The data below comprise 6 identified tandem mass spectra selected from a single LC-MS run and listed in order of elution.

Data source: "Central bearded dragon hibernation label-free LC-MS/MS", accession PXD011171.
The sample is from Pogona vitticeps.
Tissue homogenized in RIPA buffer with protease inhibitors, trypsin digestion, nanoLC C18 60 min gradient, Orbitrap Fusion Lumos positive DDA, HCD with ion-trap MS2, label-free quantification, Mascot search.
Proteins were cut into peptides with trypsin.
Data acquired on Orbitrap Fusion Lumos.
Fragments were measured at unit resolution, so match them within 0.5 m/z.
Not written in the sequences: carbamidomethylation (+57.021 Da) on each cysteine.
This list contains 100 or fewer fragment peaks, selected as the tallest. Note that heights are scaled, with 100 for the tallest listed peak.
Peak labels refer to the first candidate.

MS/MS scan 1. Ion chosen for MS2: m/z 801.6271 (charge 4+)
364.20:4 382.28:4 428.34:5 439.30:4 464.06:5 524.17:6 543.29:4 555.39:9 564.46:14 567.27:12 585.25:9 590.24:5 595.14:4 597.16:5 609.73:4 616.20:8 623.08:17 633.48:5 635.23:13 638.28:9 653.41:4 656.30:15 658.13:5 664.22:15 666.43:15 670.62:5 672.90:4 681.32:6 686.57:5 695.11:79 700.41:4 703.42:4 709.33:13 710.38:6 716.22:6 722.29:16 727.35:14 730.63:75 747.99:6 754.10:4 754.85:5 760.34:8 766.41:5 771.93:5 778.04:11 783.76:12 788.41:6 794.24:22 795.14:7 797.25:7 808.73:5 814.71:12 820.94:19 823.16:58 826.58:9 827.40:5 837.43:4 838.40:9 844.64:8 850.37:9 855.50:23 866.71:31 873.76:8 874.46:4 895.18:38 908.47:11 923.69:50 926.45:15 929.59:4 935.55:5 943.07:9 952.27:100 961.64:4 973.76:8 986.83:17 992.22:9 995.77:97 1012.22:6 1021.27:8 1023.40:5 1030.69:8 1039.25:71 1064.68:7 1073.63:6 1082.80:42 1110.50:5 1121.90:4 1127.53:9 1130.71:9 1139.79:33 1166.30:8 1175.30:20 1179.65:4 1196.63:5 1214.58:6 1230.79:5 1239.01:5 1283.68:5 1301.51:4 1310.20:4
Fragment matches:
y22^2+: 952.27
y23^2+: 995.77
y15^2+: 695.11
y16^2+: 730.63
y24^2+: 1039.25
y18^2+: 823.16
y21^2+: 923.69
y25^2+: 1082.80
y20^2+: 895.18
y26^2+: 1139.79
y19^2+: 866.71
b12: 855.50
y27^2+: 1175.30
y13^2+: 623.08
y25^3+: 722.29
b10: 656.30
y14^2+: 666.43
b13: 926.45
y23^3+: 664.22
b15^2+: 564.46
b11: 727.35
b11-H2O: 709.33
y22^3+: 635.23
y27^3+: 783.76
b9-H2O: 567.27
b13-H2O or b24^2+: 908.47
y4-NH3: 555.39
y28^3+: 826.58
y29^3+: 850.37
b9: 585.25
y22-H2O^2+: 943.07
b10-H2O: 638.28
b15: 1127.53
y11: 1130.71
b12-NH3: 838.40
y27-H2O^2+: 1166.30
y10: 1073.63
b16: 1214.58
b15-NH3: 1110.50
y8: 929.59
y30^2+: 1310.20
y5: 700.41
b17: 1301.51
b12-H2O: 837.43
Top hit: GGGGGGGGQAAQANSSSGGGSGQAGSGGGSGSAAKQLRR (prob. 0.99)
Modifications: none | Calculated mass: 3202.4808 Da | Share of listed intensity explained: 74% | Bond coverage: 21 of 38 | Protein match: SERPINE1 mRNA-binding protein 1 isoform X1 (SERBP1, A0A6J0TVA7)

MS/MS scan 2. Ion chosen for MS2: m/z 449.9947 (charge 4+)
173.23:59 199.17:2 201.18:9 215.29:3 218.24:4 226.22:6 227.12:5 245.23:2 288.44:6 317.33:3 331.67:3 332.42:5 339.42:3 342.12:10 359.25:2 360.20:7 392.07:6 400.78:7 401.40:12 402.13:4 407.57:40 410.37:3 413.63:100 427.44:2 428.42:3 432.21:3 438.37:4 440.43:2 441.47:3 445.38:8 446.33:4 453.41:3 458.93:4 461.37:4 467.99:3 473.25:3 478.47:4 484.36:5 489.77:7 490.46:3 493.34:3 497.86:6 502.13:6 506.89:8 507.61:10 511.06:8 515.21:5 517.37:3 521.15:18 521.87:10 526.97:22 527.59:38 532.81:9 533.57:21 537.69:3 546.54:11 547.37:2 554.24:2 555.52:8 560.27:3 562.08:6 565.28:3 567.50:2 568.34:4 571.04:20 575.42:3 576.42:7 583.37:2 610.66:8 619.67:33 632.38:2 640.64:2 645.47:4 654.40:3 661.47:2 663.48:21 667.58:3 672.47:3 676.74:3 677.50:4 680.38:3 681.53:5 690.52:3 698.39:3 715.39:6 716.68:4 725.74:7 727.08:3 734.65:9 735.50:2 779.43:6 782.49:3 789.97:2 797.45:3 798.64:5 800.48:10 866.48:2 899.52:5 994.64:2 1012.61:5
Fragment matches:
y11^3+: 413.63
a2: 173.23
b14^3+: 527.59
y11^2+: 619.67
y6: 663.48
y10^2+ or y15^3+: 571.04
y7: 800.48
y13^2+: 734.65
b2: 201.18
y9^2+: 506.89
y5: 576.42
y8: 899.52
y9: 1012.61
y2: 218.24
y6-H2O: 645.47
y3: 317.33
b5: 560.27
Top hit: SIEDDPKLVHSMKVAK (prob. 0.99)
Modifications: none | Calculated mass: 1795.9502 Da | Share of listed intensity explained: 43% | Bond coverage: 10 of 15 | Protein match: Nebulin isoform X1 (NEB, A0ABM5F1Q5)

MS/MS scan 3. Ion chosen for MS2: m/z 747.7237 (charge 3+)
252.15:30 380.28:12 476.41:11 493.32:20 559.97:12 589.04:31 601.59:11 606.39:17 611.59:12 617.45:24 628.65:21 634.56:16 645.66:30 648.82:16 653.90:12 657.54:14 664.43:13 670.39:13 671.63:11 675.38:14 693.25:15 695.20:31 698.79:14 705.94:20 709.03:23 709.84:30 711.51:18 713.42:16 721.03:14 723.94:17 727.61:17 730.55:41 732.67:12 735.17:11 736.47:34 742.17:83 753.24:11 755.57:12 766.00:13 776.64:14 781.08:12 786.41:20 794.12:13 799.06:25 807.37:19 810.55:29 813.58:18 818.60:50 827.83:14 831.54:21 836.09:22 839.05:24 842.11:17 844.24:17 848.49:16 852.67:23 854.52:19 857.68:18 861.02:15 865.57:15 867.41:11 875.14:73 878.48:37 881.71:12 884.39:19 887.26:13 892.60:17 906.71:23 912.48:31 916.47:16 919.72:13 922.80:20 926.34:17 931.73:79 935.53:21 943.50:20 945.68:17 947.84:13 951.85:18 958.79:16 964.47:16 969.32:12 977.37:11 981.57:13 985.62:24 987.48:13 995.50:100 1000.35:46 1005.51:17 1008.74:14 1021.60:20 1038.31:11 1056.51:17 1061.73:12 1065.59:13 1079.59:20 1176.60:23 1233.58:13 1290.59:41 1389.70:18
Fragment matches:
y19^2+: 995.50
y18^2+: 931.73
y17^2+: 875.14
y16^2+: 818.60
y13: 1290.59
y7: 878.48
y14^2+: 695.20
y11^2+: 589.04
y20^3+: 709.84
y13^2+: 645.66
b2: 252.15
y12^2+: 617.45
y11: 1176.60
y8: 935.53
y10: 1079.59
b4: 493.32
y14: 1389.70
y9-NH3: 1005.51
b5: 606.39
y5: 693.25
b9: 1008.74
y5-H2O: 675.38
b10: 1065.59
y12: 1233.58
b3: 380.28
b13^2+: 653.90
Top hit: NHKIIFVVGGPGSGKGTQCER (prob. 0.99)
Modifications: only the fixed ones | Calculated mass: 2240.1484 Da | Share of listed intensity explained: 37% | Bond coverage: 13 of 20 | Protein match: Adenylate kinase isoenzyme 1 (AK1, A0A6J0TPN0)

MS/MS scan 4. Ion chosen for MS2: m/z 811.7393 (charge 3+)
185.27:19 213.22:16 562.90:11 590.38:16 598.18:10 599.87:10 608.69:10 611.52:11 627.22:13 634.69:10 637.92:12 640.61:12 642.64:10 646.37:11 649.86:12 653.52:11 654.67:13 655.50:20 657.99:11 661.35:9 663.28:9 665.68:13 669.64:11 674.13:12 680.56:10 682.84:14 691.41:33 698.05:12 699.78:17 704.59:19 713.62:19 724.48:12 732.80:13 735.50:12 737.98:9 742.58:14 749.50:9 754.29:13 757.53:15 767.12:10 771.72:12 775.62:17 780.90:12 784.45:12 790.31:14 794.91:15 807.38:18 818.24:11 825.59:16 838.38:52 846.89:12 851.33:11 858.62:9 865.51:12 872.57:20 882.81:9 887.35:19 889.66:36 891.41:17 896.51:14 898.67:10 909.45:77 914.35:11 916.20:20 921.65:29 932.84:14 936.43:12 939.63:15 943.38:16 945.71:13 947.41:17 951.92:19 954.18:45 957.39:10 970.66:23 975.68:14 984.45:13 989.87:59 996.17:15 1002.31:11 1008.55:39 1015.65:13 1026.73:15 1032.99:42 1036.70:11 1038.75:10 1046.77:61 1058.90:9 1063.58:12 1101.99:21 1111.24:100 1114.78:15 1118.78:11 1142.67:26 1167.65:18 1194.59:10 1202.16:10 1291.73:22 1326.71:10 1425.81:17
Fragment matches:
y21^2+: 1111.24
y8: 909.45
y20^2+: 1046.77
y19^2+: 989.87
y7: 838.38
y18^2+: 954.18
y9: 1008.55
y17^2+: 889.66
y6: 691.41
b11: 1142.67
y12: 1291.73
b14-H2O^2+: 704.59
a2: 185.27
b14^2+: 713.62
y22^2+: 1167.65
b14: 1425.81
y15^2+: 825.59
y5: 590.38
b2: 213.22
b8: 784.45
y12^2+: 646.37
b12-H2O^2+: 611.52
b13: 1326.71
y11: 1194.59
Top hit: VLENAEGARTTPSVVAFTNDGER (prob. 0.99)
Modifications: none | Calculated mass: 2432.1932 Da | Share of listed intensity explained: 42% | Bond coverage: 15 of 22 | Protein match: Stress-70 protein, mitochondrial (HSPA9, A0A6J0TP95)

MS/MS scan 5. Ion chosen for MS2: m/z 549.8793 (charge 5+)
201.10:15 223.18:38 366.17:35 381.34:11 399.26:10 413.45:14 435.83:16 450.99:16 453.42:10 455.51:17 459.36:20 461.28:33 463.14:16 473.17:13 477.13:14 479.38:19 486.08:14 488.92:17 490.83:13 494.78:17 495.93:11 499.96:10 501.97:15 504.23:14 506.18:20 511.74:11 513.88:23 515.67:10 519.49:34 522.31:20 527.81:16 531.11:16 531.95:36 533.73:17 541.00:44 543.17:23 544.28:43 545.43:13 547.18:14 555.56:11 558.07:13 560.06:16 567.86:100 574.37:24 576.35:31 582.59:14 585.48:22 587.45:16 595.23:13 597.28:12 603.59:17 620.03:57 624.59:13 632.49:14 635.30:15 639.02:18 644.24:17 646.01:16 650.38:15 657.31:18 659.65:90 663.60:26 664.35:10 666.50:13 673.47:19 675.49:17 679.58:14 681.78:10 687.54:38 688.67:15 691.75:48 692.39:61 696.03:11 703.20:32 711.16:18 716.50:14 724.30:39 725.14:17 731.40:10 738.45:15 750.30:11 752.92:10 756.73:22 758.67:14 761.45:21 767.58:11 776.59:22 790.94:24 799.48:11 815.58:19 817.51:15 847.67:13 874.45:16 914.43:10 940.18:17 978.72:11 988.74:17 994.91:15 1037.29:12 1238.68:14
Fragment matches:
y16^3+: 659.65
y10^2+: 620.03
y17^3+: 691.75
y18^3+: 724.30
y6: 687.54
a2: 223.18
b3: 366.17
y4: 461.28
b5: 576.35
y5: 574.37
y7: 815.58
y15^2+: 940.18
y16^2+: 988.74
y14^2+: 874.45
y10: 1238.68
y17^2+: 1037.29
y8: 978.72
y12^2+: 752.92
Top hit: SYDIPPPPMDEKHPYYQIISKAR (prob. 0.99)
Modifications: none | Calculated mass: 2744.3632 Da | Share of listed intensity explained: 27% | Bond coverage: 13 of 22 | Protein match: Phosphoglycerate mutase (PGAM2, A0A6J0UGJ9)

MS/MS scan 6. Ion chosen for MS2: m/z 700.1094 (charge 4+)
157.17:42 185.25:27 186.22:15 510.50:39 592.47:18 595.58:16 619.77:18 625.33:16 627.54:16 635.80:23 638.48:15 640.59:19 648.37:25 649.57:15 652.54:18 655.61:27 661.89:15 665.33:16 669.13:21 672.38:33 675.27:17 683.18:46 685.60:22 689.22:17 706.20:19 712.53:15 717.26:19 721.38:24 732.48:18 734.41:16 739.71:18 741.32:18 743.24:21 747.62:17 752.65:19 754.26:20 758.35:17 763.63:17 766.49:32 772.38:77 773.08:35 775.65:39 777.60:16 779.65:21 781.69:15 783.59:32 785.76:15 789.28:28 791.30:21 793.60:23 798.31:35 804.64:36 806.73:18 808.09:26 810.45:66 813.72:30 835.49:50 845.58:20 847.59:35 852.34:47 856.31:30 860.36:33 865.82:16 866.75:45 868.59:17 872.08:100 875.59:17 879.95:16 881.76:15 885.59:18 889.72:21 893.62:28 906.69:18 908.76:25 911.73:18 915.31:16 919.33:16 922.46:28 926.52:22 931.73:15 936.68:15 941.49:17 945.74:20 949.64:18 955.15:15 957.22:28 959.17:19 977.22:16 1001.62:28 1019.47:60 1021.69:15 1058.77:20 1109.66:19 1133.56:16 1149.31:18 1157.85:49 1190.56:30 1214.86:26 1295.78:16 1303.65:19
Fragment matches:
y24^3+: 872.08
y21^3+: 772.38
y22^3+: 810.45
y9: 1019.47
y7: 835.49
y21^2+: 1157.85
a2: 157.17
y9^2+: 510.50
b15^2+: 804.64
y14^2+: 773.08
y11: 1190.56
y16^2+: 893.62
y18^2+: 1001.62
y8: 922.46
b2: 185.25
y22^2+: 1214.86
y6: 721.38
y19^2+: 1058.77
y12: 1303.65
y12^2+: 652.54
y5: 592.47
b12^2+: 627.54
b7-NH3: 665.33
y10: 1133.56
Top hit: ALGQNPTNSEIKKILGNPSNEEMNAK (prob. 0.99)
Modifications: none | Calculated mass: 2796.4076 Da | Share of listed intensity explained: 35% | Bond coverage: 15 of 25 | Protein match: Calglandulin (MYL1, A0A6J0SRC1)